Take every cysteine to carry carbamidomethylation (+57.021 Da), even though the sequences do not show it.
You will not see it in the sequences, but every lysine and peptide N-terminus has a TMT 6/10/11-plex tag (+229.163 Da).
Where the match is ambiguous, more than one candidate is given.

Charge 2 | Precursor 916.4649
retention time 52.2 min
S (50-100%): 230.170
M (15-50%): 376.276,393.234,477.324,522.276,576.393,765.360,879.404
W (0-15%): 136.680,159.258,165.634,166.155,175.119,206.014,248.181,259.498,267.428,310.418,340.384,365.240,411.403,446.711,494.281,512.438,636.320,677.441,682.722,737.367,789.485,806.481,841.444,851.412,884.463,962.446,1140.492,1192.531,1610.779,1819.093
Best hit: YENENM(+15.99)ETVTK (confident, 99%)
Theoretical neutral mass: 1830.9075 Da
Error: +4.2 ppm
Species: Mus musculus
Observed mass: 1830.915 Da
Order taken from the database: none
Explained peaks:
whole tag	230.17
y1	376.28
y2	477.32
b1	393.23
y3	576.39
b4	765.36
b5	879.40
b2	522.28
a4	737.37
a2	494.28
precursor-CH4SO++	884.46
a1	365.24
a5	851.41
b3	636.32
y4	677.44
b8-CH4SO	1192.53
y5	806.48
b6-CH4SO	962.45

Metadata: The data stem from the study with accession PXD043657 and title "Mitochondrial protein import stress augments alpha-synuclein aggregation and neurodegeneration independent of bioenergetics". The sample was obtained from Mus musculus. Experimental condition: material: spinal cord, Triton X-100 insoluble fraction; extract: 0.5% Triton X-100 insoluble fraction. The peptides result from digestion with trypsin. Spectrometer: Orbitrap Fusion Lumos.